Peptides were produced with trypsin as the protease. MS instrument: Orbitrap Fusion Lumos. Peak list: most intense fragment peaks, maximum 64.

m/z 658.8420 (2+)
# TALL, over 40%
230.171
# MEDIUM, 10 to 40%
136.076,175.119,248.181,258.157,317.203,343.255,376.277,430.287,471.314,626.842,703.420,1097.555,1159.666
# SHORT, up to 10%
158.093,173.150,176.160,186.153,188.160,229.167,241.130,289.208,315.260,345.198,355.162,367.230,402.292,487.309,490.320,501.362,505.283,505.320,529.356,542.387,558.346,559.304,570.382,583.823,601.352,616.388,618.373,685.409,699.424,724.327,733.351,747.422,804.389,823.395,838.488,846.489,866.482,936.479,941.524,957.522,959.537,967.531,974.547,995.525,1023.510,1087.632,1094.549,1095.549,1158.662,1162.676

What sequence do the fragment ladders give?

Converting the precursor at m/z 658.8420 (2+) to neutral mass gives 1315.669 Da.

b fragments, read from the N-terminus, starting with one proton (1.007):
b1 317.203: +316.196 = S with the terminal +229.16
b2 430.287: +113.084 = L/I
b3 529.356: +99.069 = V
b4 616.388: +87.032 = S
b5 703.420: +87.032 = S
b6 866.482: +163.062 = Y
b7 995.525: +129.043 = E
From the last b ion up to MH+ less water: 303.14 = perhaps M(+15.99) + R (order unknown)

From these steps alone: [+229.1629]-SLVSSYE[303.14]. Any L could be I.

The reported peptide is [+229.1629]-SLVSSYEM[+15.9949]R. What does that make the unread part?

303.14 Da is M[+15.9949]R, whose residues add up to 303.137.
Its calculated mass is 1315.664 Da, and the precursor gives 1315.669.

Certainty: firm
Assignments: y(1) +R at 175.12; b(1) +[+229.1629]-S at 317.20; b(2) +L at 430.29; b(3) +V at 529.36; b(4) +S at 616.39; b(5) +S at 703.42; b(6) +Y at 866.48; b(7) +E at 995.53; y(1)-NH3 at 158.09; y(2)-CH4SO at 258.16; y(6)-CH4SO at 724.33; y(7)-CH4SO at 823.40; y(8)-CH4SO at 936.48; b(5)-H2O at 685.41; a(1) at 289.21; a(2) at 402.29; a(3) at 501.36; a(6) at 838.49; a(7) at 967.53; prec-CH4SO^2+ at 626.84; immonium Y at 136.08; cleaved tag at 230.17
Probably mixed in: [+229.1629]-LQVEQNK[+229.1629] [z=2] - y(1) at 376.28; b(2) at 471.31; y(2) at 490.32; b(3) at 570.38; b(4) at 699.42; y(4) at 747.42; y(5) at 846.49; b(6) at 941.52; y(6) at 974.55